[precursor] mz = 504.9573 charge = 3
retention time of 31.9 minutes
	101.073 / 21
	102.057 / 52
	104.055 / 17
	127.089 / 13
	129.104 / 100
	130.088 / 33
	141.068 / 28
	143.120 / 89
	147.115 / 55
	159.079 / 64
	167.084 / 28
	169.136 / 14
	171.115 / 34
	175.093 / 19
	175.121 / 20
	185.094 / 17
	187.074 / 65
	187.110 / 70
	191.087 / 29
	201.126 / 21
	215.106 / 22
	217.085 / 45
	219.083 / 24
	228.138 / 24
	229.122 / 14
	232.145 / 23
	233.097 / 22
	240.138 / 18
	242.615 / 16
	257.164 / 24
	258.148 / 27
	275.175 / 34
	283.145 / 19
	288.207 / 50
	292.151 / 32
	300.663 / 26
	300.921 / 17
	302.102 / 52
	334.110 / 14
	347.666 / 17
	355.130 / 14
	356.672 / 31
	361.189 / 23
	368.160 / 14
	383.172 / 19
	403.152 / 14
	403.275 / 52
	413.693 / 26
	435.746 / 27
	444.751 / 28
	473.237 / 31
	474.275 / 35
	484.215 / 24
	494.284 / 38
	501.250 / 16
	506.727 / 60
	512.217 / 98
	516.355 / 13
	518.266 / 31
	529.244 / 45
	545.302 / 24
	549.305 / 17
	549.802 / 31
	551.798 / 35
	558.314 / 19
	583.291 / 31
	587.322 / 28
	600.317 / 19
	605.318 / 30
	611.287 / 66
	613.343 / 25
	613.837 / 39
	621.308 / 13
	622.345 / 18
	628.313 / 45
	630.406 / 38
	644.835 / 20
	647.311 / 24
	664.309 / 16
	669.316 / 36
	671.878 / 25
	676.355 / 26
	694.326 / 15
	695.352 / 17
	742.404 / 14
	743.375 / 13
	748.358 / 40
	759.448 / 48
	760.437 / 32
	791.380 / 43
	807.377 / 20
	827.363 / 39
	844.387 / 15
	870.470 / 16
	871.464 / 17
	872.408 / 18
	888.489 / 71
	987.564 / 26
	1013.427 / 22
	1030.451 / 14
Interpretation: GLVQQVQADKEAVK
Estimated confidence: uncertain
Competing matches: GLVQQQVADKEAVK, outside chance
These differ by one swap of neighbours.
Peak annotations, taking the likeliest candidate: immonium Q 101.073, immonium E 102.057, y1-H2O 129.104, y1-NH3 130.088, a2 143.120, y1 147.115, b2 171.115, y8-H2O++ 435.746, y8++ 444.751, y9++ 494.284, y10-H2O++ 549.305, y10-NH3++ 549.802, y10++ 558.314, y11-H2O++ 613.343, y11-NH3++ 613.837, y11++ 622.345, y12++ 671.878, y7 760.437, y8-H2O 870.470, y8-NH3 871.464, y8 888.489, y9 987.564
Probably mixed in: QDREVTDADVEENIKQK [z=4] - y2 275.175, y3 403.275, y4 516.355, b4 529.244, b5 628.313, y5 630.406, y6 759.448, b7 844.387, b9 1030.451

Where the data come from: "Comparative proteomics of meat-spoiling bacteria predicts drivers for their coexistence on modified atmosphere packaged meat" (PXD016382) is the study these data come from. Experimental condition: material: bacterial cells; medium: meat simulation medium; time: exponential growth phase. Enzyme used for proteolysis: trypsin. The mass spectrometer used was Q Exactive HF-X, with HCD as the fragmentation method.